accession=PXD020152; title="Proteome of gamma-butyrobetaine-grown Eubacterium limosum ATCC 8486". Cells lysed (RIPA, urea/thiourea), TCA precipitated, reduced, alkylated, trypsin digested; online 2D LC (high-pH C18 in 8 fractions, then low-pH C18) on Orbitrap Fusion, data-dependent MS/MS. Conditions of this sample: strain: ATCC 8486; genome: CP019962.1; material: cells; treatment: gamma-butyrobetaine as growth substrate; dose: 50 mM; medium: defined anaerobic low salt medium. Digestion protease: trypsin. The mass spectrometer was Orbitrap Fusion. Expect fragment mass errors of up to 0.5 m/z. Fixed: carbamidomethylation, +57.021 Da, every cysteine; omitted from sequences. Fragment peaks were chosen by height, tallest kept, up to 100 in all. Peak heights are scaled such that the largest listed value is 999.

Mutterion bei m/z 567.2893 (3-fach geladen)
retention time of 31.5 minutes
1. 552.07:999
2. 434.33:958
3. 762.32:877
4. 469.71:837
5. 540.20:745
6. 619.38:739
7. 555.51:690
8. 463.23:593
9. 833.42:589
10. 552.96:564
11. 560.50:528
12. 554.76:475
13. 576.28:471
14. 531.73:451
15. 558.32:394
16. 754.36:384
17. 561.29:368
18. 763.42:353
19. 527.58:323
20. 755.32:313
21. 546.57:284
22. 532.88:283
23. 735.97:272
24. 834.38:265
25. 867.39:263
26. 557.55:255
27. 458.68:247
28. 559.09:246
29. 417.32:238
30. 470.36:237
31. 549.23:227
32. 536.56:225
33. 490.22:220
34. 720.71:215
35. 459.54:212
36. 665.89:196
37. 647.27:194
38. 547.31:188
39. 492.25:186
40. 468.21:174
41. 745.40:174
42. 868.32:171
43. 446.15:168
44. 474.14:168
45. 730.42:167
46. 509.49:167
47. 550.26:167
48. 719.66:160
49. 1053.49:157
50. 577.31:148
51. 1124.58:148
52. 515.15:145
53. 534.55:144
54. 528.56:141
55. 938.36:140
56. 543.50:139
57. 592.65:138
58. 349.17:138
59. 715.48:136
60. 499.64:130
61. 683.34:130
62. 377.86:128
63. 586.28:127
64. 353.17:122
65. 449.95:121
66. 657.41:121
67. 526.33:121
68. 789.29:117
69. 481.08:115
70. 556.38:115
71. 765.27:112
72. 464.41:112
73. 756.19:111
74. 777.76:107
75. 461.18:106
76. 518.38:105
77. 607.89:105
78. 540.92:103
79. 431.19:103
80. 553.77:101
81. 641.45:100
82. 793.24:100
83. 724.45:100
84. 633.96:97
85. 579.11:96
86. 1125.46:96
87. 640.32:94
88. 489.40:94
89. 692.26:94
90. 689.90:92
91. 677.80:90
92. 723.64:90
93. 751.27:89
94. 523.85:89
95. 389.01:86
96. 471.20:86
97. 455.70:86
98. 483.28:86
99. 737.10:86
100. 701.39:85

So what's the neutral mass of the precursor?
1698.846 Da; that is (m/z − 1.00728) times 3.

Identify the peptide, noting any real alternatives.
GPVVDSQALADALNSDK
Reliability: 99%
Also possible: none

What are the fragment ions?
y3 (349.17) | b4 (353.17) | b8++ (377.86) | y8++ (417.32) | b9++ (434.33) | y4-NH3 (446.15) | y4 (463.23) | y4 M+1 (464.41) | b5 (468.21) | b10++ (469.71) | y10++ (509.49) | b11++ (527.58) | y5 (576.28) | y5 M+1 (577.31) | b13++ (619.38) | y6 (647.27) | b7 (683.34) | b8 (754.36) | y7 (762.32) | y7 M+1 (763.42) | y8 (833.42) | y8 M+1 (834.38) | b9 (867.39) | b9 M+1 (868.32) | b11 (1053.49) | b12 (1124.58) | b12 M+1 (1125.46)

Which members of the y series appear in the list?
y3, y4, y5, y6, y7, y8 and y10.